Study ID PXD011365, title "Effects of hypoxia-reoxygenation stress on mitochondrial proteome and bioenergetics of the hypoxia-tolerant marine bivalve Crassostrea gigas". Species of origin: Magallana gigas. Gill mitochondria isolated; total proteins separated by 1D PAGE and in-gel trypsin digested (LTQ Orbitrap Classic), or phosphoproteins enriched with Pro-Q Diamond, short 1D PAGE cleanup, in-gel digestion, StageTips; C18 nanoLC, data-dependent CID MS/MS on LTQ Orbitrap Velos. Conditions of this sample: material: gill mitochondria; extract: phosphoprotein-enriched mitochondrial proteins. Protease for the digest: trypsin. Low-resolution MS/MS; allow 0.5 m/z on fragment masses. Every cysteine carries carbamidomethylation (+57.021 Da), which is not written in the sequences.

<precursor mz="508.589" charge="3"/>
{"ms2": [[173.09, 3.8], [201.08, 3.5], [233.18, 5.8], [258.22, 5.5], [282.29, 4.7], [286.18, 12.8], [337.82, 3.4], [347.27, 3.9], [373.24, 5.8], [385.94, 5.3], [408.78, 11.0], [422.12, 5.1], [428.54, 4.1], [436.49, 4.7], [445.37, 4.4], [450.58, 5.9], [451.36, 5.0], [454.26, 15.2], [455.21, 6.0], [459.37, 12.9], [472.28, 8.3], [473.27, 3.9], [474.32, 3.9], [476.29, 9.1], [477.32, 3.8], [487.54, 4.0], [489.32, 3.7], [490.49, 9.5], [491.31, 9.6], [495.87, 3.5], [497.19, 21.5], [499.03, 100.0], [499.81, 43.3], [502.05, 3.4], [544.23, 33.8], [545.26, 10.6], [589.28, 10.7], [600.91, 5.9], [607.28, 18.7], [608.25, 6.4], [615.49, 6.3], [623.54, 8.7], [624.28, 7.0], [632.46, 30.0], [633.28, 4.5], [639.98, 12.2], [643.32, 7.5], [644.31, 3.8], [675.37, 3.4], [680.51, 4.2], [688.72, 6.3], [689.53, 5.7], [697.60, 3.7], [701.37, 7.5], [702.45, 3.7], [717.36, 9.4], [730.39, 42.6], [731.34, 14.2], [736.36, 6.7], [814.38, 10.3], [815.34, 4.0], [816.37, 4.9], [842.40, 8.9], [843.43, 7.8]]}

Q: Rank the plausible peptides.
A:
1. FLREQNEMELSK (secure)

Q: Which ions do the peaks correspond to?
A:
a2	233.18
y3	347.27
b7^2+	459.37
y4	476.29
y4 isotope	477.32
b9^2+ or y5-18	589.28
y5	607.28
y5 isotope	608.25
y10-18^2+	623.54
y10^2+	632.46
y6	736.36